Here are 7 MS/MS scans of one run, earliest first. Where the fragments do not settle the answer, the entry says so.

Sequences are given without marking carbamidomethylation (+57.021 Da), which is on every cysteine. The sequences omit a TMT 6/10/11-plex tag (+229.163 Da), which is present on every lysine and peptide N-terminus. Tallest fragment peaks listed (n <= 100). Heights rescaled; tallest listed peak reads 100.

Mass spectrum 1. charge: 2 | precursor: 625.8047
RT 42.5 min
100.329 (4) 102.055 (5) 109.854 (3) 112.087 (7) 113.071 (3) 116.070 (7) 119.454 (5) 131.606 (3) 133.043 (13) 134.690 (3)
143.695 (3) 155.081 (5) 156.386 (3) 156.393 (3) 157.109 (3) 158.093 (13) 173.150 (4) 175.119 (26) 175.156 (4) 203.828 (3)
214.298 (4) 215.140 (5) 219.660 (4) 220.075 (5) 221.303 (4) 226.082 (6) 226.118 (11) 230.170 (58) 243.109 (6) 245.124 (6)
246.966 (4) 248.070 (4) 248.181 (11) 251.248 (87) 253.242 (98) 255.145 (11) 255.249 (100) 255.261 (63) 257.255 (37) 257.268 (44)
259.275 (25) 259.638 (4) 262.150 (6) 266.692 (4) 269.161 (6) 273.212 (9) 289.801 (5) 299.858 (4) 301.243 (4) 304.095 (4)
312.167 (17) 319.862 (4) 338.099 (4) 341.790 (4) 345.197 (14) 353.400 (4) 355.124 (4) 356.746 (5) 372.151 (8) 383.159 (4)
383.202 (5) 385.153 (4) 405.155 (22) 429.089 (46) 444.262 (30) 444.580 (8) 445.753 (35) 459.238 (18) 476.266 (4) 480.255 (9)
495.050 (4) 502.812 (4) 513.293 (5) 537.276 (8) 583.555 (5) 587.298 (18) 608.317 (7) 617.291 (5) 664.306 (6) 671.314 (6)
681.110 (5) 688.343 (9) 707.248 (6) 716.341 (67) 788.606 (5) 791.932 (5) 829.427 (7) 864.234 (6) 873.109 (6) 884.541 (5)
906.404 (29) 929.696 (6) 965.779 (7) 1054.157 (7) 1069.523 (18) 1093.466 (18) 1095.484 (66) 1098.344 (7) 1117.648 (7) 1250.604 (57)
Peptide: DNQEICSR
Reliability: 0.90
Explained peaks: 102.055: Imm-E, 112.087: Imm-R-NH3, 133.043: Imm-C(cam), 157.109: y1-H2O, 158.093: y1-NH3, 175.119: y1, 230.170: cleaved tag, 245.124: y2-NH3, 262.150: y2, 345.197: b1, 405.155: y3-NH3, 459.238: b2, 587.298: b3, 617.291: parent-NH3(2+), 664.306: y5, 688.343: a4, 716.341: b4, 829.427: b5, 906.404: y7, 1250.604: parent

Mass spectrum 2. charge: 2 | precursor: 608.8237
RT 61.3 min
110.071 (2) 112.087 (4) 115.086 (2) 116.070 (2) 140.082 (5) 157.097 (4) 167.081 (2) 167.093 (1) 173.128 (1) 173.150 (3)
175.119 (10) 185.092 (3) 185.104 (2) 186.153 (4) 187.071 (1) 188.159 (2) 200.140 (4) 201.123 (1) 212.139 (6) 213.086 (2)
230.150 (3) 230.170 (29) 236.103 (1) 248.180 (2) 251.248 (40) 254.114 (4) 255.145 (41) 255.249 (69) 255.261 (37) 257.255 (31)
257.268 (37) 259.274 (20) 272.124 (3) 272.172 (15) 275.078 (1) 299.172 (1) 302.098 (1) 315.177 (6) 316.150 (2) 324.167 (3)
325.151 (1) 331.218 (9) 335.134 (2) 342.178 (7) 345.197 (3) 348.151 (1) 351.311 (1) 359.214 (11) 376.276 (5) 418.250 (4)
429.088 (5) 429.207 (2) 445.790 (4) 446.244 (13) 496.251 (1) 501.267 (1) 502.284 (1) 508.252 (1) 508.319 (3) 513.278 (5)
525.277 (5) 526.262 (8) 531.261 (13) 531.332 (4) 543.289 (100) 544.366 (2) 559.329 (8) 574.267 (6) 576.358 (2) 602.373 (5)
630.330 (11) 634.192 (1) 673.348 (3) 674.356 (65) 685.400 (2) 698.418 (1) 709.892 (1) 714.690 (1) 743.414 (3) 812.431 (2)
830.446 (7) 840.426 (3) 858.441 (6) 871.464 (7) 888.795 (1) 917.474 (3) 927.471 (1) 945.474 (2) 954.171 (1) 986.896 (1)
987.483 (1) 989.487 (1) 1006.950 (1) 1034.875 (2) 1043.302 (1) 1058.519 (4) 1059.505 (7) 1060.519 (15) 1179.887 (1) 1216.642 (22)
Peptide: ESLDPSSPR
Reliability: 0.90
Protein's organism: Cyprinodon variegatus
Explained peaks: 112.087: Imm-R-NH3, 175.119: y1, 230.170: cleaved tag, 254.114: internal-PSS-H2O, 255.145: y2-NH3, 272.124: internal-PSS, 272.172: y2, 316.150: internal-SLD, 331.218: a1, 342.178: y3-NH3, 359.214: b1, 418.250: a2, 429.207: y4-NH3, 446.244: b2, 525.277: y5-H2O, 526.262: y5-NH3, 531.332: a3, 543.289: y5, 559.329: b3, 674.356: b4, 830.446: a6, 840.426: b6-H2O, 858.441: b6, 917.474: a7, 927.471: b7-H2O, 945.474: b7, 1216.642: parent

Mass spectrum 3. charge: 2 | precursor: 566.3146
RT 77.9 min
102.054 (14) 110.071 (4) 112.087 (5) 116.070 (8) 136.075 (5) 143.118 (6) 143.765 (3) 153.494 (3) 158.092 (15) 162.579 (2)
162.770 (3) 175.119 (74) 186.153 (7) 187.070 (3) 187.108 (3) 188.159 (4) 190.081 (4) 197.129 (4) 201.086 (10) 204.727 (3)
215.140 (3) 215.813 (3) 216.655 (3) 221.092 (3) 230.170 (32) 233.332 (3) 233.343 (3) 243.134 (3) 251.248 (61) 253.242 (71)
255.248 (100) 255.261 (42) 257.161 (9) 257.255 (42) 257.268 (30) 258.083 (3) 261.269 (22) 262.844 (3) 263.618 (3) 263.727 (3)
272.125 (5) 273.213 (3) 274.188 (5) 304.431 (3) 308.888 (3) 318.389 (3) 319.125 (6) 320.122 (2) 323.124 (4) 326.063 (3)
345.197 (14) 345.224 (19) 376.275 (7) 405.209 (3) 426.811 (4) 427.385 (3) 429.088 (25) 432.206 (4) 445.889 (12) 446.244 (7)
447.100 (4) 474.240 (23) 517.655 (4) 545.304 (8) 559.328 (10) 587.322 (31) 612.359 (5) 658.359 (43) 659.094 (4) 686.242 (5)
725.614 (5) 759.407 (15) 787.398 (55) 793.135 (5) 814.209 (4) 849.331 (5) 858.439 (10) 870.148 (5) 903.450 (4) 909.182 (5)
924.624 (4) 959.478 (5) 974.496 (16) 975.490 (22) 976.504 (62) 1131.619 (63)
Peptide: DELAEAVR
Reliability: 0.90
Explained peaks: 102.054: Imm-E, 112.087: Imm-R-NH3, 158.092: y1-NH3, 175.119: y1, 230.170: cleaved tag, 257.161: y2-NH3, 272.125: internal-AEA, 274.188: y2, 345.197: b1, 345.224: y3, 446.244: a2, 474.240: b2, 545.304: y5, 559.328: a3, 587.322: b3, 658.359: b4, 759.407: a5, 787.398: b5, 858.439: b6, 1131.619: parent

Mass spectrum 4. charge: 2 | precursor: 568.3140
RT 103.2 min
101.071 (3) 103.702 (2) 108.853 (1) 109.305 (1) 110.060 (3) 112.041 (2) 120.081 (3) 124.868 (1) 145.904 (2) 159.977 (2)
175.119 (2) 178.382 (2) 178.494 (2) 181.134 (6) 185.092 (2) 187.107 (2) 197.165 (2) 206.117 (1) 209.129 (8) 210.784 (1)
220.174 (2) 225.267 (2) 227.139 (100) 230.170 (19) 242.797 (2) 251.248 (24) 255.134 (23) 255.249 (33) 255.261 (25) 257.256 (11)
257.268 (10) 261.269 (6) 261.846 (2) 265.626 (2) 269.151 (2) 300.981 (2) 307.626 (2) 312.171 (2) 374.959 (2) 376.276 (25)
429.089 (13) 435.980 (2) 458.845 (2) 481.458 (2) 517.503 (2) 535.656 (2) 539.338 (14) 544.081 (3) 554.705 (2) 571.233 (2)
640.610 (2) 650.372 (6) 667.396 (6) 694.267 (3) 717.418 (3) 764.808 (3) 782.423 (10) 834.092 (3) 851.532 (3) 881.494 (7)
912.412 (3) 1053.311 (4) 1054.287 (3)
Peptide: unassigned

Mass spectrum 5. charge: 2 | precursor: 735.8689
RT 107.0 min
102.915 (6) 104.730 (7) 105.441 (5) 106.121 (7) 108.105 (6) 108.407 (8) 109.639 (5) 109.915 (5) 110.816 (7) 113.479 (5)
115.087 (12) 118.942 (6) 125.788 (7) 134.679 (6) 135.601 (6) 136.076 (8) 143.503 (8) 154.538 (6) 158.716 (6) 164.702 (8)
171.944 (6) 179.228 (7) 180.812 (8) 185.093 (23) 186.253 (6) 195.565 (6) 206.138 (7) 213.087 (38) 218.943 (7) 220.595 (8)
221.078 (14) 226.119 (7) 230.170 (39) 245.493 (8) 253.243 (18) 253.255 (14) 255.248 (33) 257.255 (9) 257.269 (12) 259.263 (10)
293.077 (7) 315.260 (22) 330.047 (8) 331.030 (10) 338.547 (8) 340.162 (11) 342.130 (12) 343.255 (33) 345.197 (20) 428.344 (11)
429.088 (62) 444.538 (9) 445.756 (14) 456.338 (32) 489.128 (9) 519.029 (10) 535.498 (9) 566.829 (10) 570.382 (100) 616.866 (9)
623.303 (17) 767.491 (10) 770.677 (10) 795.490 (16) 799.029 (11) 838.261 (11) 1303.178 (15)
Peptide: IINPQNPDESD
Reliability: 0.50
Close rivals: anything else 0.50
Explained peaks: 221.078: y2, 230.170: cleaved tag, 315.260: a1, 340.162: internal-NPQ, 342.130: internal-PDE, 343.255: b1, 428.344: a2, 456.338: b2, 570.382: b3, 795.490: b5

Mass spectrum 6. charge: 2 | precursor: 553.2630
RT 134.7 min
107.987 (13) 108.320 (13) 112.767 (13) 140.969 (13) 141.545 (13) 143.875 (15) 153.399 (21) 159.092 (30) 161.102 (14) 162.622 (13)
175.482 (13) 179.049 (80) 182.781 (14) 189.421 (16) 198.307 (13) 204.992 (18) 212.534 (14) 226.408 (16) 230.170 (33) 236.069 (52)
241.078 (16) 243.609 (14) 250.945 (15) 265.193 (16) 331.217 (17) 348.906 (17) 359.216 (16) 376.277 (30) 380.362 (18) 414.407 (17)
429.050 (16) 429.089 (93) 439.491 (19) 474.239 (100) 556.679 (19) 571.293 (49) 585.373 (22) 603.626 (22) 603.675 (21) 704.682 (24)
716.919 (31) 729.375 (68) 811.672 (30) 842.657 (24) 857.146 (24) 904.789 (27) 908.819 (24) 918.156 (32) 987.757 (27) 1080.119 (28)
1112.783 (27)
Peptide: EDPWLGC
Reliability: 0.60
Close rivals: anything else 0.40
Explained peaks: 159.092: Imm-W, 179.049: y1, 230.170: cleaved tag, 236.069: y2, 331.217: a1, 359.216: b1, 474.239: b2, 571.293: b3

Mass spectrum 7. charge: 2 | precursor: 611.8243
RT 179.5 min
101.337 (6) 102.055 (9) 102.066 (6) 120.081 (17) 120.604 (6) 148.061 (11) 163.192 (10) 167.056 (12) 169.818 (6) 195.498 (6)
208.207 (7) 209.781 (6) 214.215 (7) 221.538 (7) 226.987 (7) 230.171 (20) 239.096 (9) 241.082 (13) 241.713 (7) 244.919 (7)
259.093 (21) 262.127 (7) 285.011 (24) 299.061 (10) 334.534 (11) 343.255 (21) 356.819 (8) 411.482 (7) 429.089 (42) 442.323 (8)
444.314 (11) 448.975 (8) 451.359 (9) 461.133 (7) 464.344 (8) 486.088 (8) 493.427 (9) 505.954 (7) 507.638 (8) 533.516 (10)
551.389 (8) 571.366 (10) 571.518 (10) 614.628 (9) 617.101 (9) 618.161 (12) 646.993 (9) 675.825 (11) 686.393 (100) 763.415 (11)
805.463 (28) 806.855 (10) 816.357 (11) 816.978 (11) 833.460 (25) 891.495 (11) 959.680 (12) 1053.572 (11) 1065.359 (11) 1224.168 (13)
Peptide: LVEDFLEE
Reliability: 0.85
Close rivals: anything else 0.15
Protein's organism: Cyprinodon variegatus
Explained peaks: 102.055: Imm-E, 120.081: Imm-F, 148.061: y1, 230.171: cleaved tag, 259.093: y2-H2O, 343.255: b1, 442.323: b2, 571.366: b3, 686.393: b4, 805.463: a5, 833.460: b5

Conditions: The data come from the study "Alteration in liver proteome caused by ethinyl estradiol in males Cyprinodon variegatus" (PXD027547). Sample origin: Cyprinodon variegatus. Experimental condition: run type: fraction series; material: liver; sex: male; TMT mix: 5 ethinyl estradiol 100 ng/L pools and 5 solvent control (DMSO) pools; time: 7 days exposure. Cleaved with trypsin. MS instrument: LTQ Orbitrap Elite.